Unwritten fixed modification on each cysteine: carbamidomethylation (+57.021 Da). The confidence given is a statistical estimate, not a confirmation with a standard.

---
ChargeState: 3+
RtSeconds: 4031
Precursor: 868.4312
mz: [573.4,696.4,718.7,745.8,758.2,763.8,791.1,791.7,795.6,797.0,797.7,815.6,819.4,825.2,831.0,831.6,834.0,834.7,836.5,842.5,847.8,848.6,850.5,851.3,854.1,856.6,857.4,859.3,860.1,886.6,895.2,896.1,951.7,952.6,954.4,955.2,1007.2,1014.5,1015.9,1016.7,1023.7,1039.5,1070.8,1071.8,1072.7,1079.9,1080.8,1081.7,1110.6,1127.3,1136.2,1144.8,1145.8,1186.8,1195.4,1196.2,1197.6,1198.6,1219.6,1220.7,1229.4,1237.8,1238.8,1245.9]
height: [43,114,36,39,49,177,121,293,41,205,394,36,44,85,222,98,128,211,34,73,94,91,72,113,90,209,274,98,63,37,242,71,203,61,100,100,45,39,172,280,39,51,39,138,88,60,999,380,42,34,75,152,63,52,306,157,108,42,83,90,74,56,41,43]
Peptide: none found

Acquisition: Organism(s): Borreliella burgdorferi. Sample conditions: run type: fraction series; strain: B31-5A4; material: cell lysate; medium: BSK-II medium; extract: glycerol gradient 10-40% fraction; fraction: fraction 7. Proteolytic enzyme: trypsin. Acquisition: CID on LTQ Orbitrap Velos. Expect fragment mass errors of up to 0.5 m/z.